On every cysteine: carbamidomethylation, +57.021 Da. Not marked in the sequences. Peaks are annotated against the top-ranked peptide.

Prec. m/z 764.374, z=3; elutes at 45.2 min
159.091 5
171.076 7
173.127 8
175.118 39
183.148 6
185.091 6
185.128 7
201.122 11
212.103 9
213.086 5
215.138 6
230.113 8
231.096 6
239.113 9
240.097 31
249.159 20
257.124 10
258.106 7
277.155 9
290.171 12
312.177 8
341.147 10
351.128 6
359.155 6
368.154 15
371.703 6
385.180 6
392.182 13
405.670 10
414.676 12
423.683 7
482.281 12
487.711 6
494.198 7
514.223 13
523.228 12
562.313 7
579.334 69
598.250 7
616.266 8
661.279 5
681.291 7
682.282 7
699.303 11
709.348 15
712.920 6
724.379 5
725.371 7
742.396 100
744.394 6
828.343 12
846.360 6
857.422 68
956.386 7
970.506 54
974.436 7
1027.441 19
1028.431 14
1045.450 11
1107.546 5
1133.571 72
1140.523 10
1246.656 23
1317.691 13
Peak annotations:
ion	m/z
y6	742.396
y9	1133.571
y5	579.334
y7	857.422
y8	970.506
y1	175.118
b2-NH3	240.097
y10	1246.656
LY-CO internal	249.159
b10-H2O	1027.441
b3-NH3	368.154
b10-NH3	1028.431
YID internal	392.182
y11	1317.691
y5++	290.171
y4	482.281
b8-H2O	828.343
b7-H2O	699.303
b10	1045.450
b2	257.124
b11-H2O	1140.523
TEQ-H2O internal	341.147
LY internal	277.155
b2-H2O	239.113
EQ-CO internal	230.113
y2	312.177
b6	616.266
y5-NH3	562.313
b6-H2O	598.250
EQ internal	258.106
y6-NH3	725.371
AL internal	185.128
b8	846.360
y6++	371.703
TEQ internal	359.155
b3	385.180
TE internal	231.096
TE-H2O internal	213.086
Leading candidate: QQQSGSTEQALYIDYPGLHR
Reliability: 99%
Chemical formula: C99H151N29O34; Share of listed intensity explained: 79%; Cleavages seen: 14 of 19; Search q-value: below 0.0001; Protein's organism: Phaeodactylum tricornutum; Measured neutral mass: 2290.100 Da

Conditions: Taxon: Phaeodactylum tricornutum. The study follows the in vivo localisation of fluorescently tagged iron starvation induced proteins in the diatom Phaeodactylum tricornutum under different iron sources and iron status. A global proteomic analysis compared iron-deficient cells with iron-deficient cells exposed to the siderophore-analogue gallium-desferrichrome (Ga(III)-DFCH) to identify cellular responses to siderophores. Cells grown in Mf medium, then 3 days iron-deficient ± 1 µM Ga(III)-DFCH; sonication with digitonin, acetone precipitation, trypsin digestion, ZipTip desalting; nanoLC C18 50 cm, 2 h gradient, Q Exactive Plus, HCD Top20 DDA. Recorded for this sample: material: cells. The digest was prepared with trypsin. Instrument | Q Exactive Plus.